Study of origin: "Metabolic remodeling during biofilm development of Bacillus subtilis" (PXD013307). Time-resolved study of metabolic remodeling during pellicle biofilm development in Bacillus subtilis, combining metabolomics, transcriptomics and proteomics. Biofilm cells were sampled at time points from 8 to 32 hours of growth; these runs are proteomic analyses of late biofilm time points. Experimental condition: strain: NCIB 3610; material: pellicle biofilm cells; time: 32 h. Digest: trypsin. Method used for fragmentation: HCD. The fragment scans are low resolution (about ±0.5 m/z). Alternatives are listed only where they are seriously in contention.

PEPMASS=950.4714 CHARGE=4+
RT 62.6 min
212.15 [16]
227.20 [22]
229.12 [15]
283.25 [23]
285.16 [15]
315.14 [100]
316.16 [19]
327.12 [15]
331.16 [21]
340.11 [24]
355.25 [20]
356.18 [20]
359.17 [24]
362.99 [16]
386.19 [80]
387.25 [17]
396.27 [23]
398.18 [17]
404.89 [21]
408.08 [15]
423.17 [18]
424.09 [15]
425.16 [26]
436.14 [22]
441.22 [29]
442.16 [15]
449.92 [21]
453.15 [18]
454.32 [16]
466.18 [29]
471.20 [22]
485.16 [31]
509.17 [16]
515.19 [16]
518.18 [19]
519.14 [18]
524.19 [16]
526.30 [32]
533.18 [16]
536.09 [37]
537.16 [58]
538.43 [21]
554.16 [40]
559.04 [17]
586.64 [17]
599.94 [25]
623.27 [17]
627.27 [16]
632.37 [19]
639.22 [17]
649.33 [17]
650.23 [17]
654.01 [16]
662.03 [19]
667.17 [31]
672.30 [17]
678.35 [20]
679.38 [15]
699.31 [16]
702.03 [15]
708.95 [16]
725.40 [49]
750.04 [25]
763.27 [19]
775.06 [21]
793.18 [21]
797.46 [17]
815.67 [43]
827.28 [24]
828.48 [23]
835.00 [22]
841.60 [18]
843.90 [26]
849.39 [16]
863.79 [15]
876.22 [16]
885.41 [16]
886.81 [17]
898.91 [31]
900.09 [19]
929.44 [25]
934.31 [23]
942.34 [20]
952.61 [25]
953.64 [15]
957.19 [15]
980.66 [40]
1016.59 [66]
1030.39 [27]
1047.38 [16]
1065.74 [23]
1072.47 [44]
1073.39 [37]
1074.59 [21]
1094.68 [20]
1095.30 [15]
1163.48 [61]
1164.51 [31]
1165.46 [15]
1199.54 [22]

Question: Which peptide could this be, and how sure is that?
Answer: HFYINDRPVGELGLNAYVAGYYDVPVLMVAGDDR
Match probability: 98%

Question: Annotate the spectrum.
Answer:
725.40: y13++
1072.47: y10
980.66: b17++
1073.39: y10 13C
898.91: b16++
929.44: b7-NH3
750.04: b13++
1065.74: b19++
1199.54: b10
763.27: y7
632.37: y6
533.18: y5
285.16: b2

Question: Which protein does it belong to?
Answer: D-aminopeptidase (dppA, P26902), residues 123 to 156.

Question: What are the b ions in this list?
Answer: b2, b10, b13, b16, b17 and b19.

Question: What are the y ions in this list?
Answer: y5, y6, y7, y10 and y13.